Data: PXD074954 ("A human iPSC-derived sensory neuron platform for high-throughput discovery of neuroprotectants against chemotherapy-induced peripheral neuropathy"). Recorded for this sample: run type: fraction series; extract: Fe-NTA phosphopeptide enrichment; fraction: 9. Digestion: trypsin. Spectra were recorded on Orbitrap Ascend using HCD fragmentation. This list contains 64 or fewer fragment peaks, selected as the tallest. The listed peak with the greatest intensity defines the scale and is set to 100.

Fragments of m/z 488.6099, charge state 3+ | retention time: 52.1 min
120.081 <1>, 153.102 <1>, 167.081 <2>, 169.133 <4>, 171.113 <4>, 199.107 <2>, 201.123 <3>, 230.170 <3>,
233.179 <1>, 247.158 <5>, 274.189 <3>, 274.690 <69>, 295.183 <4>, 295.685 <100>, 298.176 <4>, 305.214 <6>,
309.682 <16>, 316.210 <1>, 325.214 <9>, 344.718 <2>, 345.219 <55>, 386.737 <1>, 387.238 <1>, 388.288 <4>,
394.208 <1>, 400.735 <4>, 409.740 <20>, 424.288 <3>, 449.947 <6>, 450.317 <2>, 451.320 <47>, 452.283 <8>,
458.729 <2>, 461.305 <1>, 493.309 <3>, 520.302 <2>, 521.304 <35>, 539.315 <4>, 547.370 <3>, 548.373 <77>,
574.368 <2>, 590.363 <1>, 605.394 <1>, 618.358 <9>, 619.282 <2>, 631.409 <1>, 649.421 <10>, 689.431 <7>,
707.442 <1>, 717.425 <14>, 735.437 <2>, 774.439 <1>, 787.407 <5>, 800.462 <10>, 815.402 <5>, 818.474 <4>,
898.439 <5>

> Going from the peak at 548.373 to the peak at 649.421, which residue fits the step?
The separation is 101.048, consistent with threonine (T) at residue mass 101.048.

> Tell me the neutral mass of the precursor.
Neutral mass: 1462.808 Da; formula: (m/z − 1.00728) × 3.

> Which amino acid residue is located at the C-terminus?
Lysine, symbol K.

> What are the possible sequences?
(+304.21)-FS(+79.97)PVTPK(+304.21)
Match probability: 99%

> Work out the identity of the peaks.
[(548.373, "y2"), (274.690, "y2 2+"), (451.320, "y1"), (521.304, "b2-H3PO4"), (717.425, "b4-H3PO4"), (649.421, "y3"), (325.214, "y3 2+"), (618.358, "b3-H3PO4"), (452.283, "b1"), (305.214, "tag ion"), (898.439, "b5-H2O"), (815.402, "b4"), (787.407, "a4"), (171.113, "int TP-CO"), (818.474, "b5-H3PO4"), (298.176, "int PVT"), (201.123, "int VT"), (424.288, "a1"), (619.282, "b2"), (199.107, "int TP"), (631.409, "y3-H2O"), (316.210, "y3-H2O 2+"), (120.081, "Imm-F")]

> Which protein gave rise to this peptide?
Zyxin (ZYX, Q15942), residues 266 to 272.

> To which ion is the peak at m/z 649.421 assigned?
Peak m/z 649.421 -> y3: the last 3 residues (TPK), charge 1+.